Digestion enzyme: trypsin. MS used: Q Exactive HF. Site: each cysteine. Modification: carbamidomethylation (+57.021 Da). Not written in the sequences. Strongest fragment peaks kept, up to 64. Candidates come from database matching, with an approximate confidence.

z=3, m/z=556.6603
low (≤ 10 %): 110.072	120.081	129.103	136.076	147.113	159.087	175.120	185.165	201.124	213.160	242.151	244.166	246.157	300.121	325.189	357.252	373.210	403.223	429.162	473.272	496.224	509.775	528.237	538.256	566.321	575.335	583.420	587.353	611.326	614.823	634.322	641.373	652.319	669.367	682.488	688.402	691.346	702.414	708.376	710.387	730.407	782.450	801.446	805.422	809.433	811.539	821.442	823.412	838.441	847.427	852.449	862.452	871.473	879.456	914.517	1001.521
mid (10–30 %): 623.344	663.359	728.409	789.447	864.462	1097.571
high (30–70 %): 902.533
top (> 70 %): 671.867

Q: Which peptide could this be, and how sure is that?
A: LVIPNLYQVRPEAR
Conf.: secure

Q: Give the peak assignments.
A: 175.120 y1, 246.157 y2, 509.775 y8 2+, 566.321 y9 2+, 623.344 y10 2+, 671.867 y11 2+, 728.409 y12 2+, 213.160 b2, 611.326 y5-NH3, 1001.521 y8-NH3, 614.823 y10-NH3 2+, 663.359 y11-NH3 2+, 185.165 a2, 325.189 int. IPN, 136.076 Y immonium